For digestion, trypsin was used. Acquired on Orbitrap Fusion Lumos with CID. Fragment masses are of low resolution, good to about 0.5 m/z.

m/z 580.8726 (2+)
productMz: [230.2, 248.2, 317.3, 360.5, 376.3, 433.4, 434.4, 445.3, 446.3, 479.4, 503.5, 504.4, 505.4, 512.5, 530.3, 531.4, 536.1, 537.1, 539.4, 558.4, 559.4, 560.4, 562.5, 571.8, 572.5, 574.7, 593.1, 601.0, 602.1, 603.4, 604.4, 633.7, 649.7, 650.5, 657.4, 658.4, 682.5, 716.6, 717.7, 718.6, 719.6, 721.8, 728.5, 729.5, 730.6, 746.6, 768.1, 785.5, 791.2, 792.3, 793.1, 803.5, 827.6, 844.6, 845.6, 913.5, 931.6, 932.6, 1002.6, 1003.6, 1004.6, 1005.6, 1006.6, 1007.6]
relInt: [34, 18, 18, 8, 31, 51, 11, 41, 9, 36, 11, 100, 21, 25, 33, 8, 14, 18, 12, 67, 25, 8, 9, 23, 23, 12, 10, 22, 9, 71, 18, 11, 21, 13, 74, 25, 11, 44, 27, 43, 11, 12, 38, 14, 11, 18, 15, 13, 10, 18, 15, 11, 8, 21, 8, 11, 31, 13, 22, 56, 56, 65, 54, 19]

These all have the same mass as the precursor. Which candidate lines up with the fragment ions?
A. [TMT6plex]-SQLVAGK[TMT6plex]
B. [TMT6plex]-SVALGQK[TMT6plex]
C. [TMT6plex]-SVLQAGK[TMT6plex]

Answer: A
Matched b and y ions: 12 for A, 6 for B and 8 for C.

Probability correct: 0.99
What each peak is: [(317.3, "b(1)"), (376.3, "y(1)"), (433.4, "y(2)"), (434.4, "y(2) isotope"), (445.3, "b(2)"), (446.3, "b(2) isotope"), (504.4, "y(3)"), (505.4, "y(3) isotope"), (530.3, "a(3)"), (558.4, "b(3)"), (559.4, "b(3) isotope"), (571.8, "precursor-H2O²⁺"), (603.4, "y(4)"), (604.4, "y(4) isotope"), (657.4, "b(4)"), (658.4, "b(4) isotope"), (716.6, "y(5)"), (728.5, "b(5)"), (729.5, "b(5) isotope"), (785.5, "b(6)"), (827.6, "y(6)-NH3"), (844.6, "y(6)"), (845.6, "y(6) isotope")]